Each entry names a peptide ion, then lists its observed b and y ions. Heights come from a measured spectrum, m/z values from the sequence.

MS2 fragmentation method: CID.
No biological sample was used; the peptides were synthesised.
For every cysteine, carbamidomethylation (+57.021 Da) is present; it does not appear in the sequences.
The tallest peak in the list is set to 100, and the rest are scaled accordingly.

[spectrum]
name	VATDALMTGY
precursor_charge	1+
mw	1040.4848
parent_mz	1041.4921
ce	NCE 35
mass/charge	Abund	annotation
340.150	6	y3
387.187	8	b4
458.225	7	b5
471.191	9	y4
571.309	64	b6
584.275	15	y5
655.312	9	y6
702.349	98	b7
770.339	3	y7
803.397	63	b8
860.418	100	b9
871.387	15	y8
942.424	1	y9

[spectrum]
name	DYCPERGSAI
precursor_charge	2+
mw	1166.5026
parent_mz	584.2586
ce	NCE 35
mass/charge	Abund	annotation
203.139	4	y2
252.150	1	y5^2
279.098	7	b2
290.171	1	y3
347.193	2	y4
365.198	1	y7^2
411.166	2	b6^2
439.128	47	b3
445.213	68	y8^2
483.193	3	b8^2
503.294	5	y5
518.711	26	b9^2
526.745	3	y9^2
536.181	1	b4
632.336	2	y6
665.224	2	b5
729.389	100	y7
821.325	6	b6
878.346	1	b7
889.420	22	y8
965.378	13	b8
1036.415	14	b9
1052.483	1	y9

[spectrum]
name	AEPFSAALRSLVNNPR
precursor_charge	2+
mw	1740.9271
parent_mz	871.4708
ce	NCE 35
mass/charge	Abund	annotation
272.172	2	y2
298.140	1	b3
386.215	2	y3
445.208	1	b4
472.253	1	b9^2
478.275	1	y8^2
500.258	3	y4
515.769	1	b10^2
532.240	1	b5
534.817	1	y9^2
570.336	2	y10^2
572.311	1	b11^2
599.326	4	y5
603.277	1	b6
605.854	2	y11^2
649.370	1	y12^2
674.314	1	b7
712.410	4	y6
771.431	100	y14^2
784.415	1	b15^2
787.398	5	b8
799.442	9	y7
835.952	5	y15^2
943.500	5	b9
955.543	2	y8
1030.532	1	b10
1139.664	1	y10
1143.616	3	b11
1210.702	1	y11
1242.684	2	b12
1297.734	1	y12
1356.727	3	b13
1444.802	1	y13
1470.770	6	b14
1541.855	1	y14
1567.823	1	b15

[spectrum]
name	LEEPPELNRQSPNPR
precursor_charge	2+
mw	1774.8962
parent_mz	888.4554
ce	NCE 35
mass/charge	Abund	annotation
272.172	1	y2
372.177	1	b3
386.215	1	y3
427.733	1	y7^2
469.229	1	b4
483.267	2	y4
541.297	6	y9^2
566.282	1	b5
570.299	2	y5
605.818	1	y10^2
647.325	1	b11^2
654.344	1	y11^2
695.325	4	b6
698.358	3	y6
702.871	100	y12^2
752.873	1	b13^2
767.392	17	y13^2
801.400	1	b14^2
808.409	1	b7
831.913	1	y14^2
854.459	1	y7
922.452	1	b8
968.502	1	y8
1078.553	1	b9
1081.586	1	y9
1206.611	1	b10
1210.629	1	y10
1293.643	1	b11
1307.682	1	y11
1390.696	1	b12
1404.734	1	y12
1504.739	2	b13
1533.777	1	y13
1601.792	1	b14

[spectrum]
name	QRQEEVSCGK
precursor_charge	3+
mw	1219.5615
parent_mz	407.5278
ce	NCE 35
mass/charge	Abund	annotation
143.087	1	b2^2
147.113	4	y1
204.134	4	y2
207.116	1	b3^2
226.102	6	y4^2
271.638	8	b4^2
275.636	18	y5^2
285.167	5	b2
336.159	42	b5^2
340.158	8	y6^2
364.165	20	y3
385.693	34	b6^2
413.226	2	b3
429.209	3	b7^2
451.197	100	y4
468.708	5	y8^2
537.735	5	b9^2
542.268	5	b4
546.759	3	y9^2
550.265	60	y5
671.311	20	b5
679.308	12	y6
770.379	1	b6
808.351	1	y7
857.411	1	b7

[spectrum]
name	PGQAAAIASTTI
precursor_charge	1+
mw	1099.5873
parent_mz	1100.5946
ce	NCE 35
mass/charge	Abund	annotation
334.197	1	y3
354.177	12	b4
421.229	1	y4
425.214	14	b5
492.266	1	y5
496.251	55	b6
605.350	2	y6
609.336	88	b7
676.388	5	y7
680.373	100	b8
747.425	3	y8
767.405	47	b9
818.462	2	y9
868.452	33	b10
946.520	2	y10
969.500	48	b11
1003.542	1	y11

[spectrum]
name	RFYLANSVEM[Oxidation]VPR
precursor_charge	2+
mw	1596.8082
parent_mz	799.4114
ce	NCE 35
mass/charge	Abund	annotation
272.172	10	y2
304.177	1	b2
371.240	5	y3
373.697	1	y6^2
383.206	1	b6^2
426.722	1	b7^2
467.240	7	b3
474.234	1	y8^2
476.256	2	b8^2
518.276	34	y4
566.295	2	y10^2
580.324	7	b4
614.295	5	b10^2
647.318	4	y5
651.361	8	b5
712.356	4	b12^2
721.361	4	y12^2
746.387	16	y6
765.404	10	b6
833.419	5	y7
852.436	6	b7
947.461	6	y8
951.505	14	b8
1018.499	7	y9
1080.547	100	b9
1131.583	5	y10
1227.583	8	b10
1294.646	4	y11
1326.651	23	b11
1423.704	4	b12
1441.714	14	y12

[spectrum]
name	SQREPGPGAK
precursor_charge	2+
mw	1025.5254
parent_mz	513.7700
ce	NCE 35
mass/charge	Abund	annotation
147.113	3	y1
215.126	1	y5^2
216.098	5	b2
218.150	6	y2
275.171	4	y3
328.162	2	b6^2
328.174	2	y7^2
372.199	37	b3
372.224	37	y4
376.688	3	b7^2
405.199	10	b8^2
406.225	11	y8^2
429.246	8	y5
440.717	22	b9^2
470.254	15	y9^2
501.242	100	b4
526.298	76	y6
598.294	7	b5
655.316	40	b6
655.341	40	y7
752.369	5	b7
809.390	19	b8
811.442	14	y8
880.427	52	b9

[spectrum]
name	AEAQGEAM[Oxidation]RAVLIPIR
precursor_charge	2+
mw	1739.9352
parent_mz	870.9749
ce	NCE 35
mass/charge	Abund	annotation
272.124	1	b3
288.203	1	y2
385.256	19	y3
400.183	1	b4
457.204	1	b5
469.319	1	y8^2
498.340	5	y4
516.232	2	b10^2
565.767	1	b11^2
578.355	15	y10^2
586.247	1	b6
611.424	5	y5
622.309	2	b12^2
657.284	2	b7
671.387	3	y12^2
710.492	3	y6
727.377	1	b14^2
735.417	2	y13^2
770.935	100	y14^2
781.529	8	y7
804.319	4	b8
835.456	4	y15^2
937.631	2	y8
960.420	3	b9
1031.458	1	b10
1084.666	1	y9
1130.526	2	b11
1155.703	1	y10
1243.610	4	b12
1284.746	1	y11
1341.767	1	y12
1356.694	19	b13
1453.747	1	b14
1566.831	8	b15

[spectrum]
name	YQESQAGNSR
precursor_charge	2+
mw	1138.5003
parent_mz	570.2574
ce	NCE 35
mass/charge	Abund	annotation
175.119	18	y1
262.151	10	y2
292.129	44	b2
376.194	2	y3
421.172	22	b3
433.215	41	y4
488.726	12	y9^2
504.252	34	y5
508.204	12	b4
632.311	14	y6
636.262	12	b5
707.299	10	b6
719.343	33	y7
764.321	6	b7
848.386	100	y8
878.364	8	b8
965.396	14	b9
976.444	2	y9

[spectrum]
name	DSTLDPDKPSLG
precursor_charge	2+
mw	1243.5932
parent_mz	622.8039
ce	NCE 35
mass/charge	Abund	annotation
189.123	1	y2
203.066	1	b2
276.155	1	y3
304.114	6	b3
357.195	1	y7^2
373.208	23	y4
414.709	2	y8^2
417.198	11	b4
471.251	1	y9^2
485.230	1	b9^2
501.303	4	y5
521.774	7	y10^2
528.746	1	b10^2
532.225	52	b5
565.290	2	y11^2
585.288	36	b11^2
616.330	1	y6
629.278	1	b6
713.383	100	y7
744.305	4	b7
828.410	57	y8
872.400	23	b8
941.494	8	y9
969.452	1	b9
1042.542	2	y10
1056.484	9	b10
1169.568	1	b11

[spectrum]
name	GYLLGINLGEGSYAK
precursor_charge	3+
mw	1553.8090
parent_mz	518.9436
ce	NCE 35
mass/charge	Abund	annotation
147.113	1	y1
191.110	1	y3^2
218.150	1	y2
221.092	8	b2
234.626	1	y4^2
263.137	1	y5^2
327.658	3	y6^2
334.176	18	b3
356.169	5	y7^2
381.213	1	y3
412.711	6	y8^2
447.260	28	b4
468.245	4	y4
469.733	100	y9^2
504.282	21	b5
525.267	9	y5
526.275	5	y10^2
554.785	59	y11^2
611.327	28	y12^2
617.366	73	b6
654.309	12	y6
667.869	49	y13^2
711.331	25	y7
731.409	10	b7
749.401	2	y14^2
824.415	2	y8
844.493	3	b8
901.514	1	b9
938.458	1	y9
1087.578	1	b11

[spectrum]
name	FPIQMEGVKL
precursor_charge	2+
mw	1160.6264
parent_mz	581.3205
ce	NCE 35
mass/charge	Abund	annotation
245.128	14	b2
260.197	29	y2
273.168	1	y5^2
358.213	7	b3
359.265	4	y3
402.718	1	y7^2
416.287	14	y4
459.260	15	y8^2
486.271	9	b4
507.786	100	y9^2
515.773	17	b9^2
545.329	14	y5
617.312	5	b5
676.370	28	y6
746.354	13	b6
803.376	6	b7
804.428	36	y7
902.444	82	b8
917.512	38	y8
1014.565	9	y9
1030.539	9	b9

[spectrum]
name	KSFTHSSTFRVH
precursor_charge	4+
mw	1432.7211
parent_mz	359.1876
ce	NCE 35
mass/charge	Abund	annotation
108.571	1	b2^2
156.077	12	y1
182.105	1	b3^2
201.108	1	b5^3
206.127	1	y3^2
216.134	1	b2
220.459	1	y5^3
230.119	1	b6^3
232.629	1	b4^2
255.145	2	y2
259.129	1	b7^3
278.480	10	y7^3
279.661	5	y4^2
292.812	11	b8^3
301.158	2	b5^2
324.167	7	y8^3
330.185	4	y5^2
344.674	3	b6^2
357.849	1	y9^3
363.203	1	b3
373.701	6	y6^2
388.190	10	b7^2
393.868	3	b10^3
406.872	14	y10^3
411.246	4	y3
417.217	42	y7^2
435.883	100	y11^3
438.714	1	b8^2
464.250	1	b4
485.746	8	y8^2
512.248	1	b9^2
536.270	10	y9^2
558.315	3	y4
590.299	1	b10^2
601.309	1	b5
609.804	1	y10^2
639.833	1	b11^2
653.320	1	y11^2
659.362	2	y5
688.341	1	b6
746.394	1	y6
775.373	1	b7
833.426	1	y7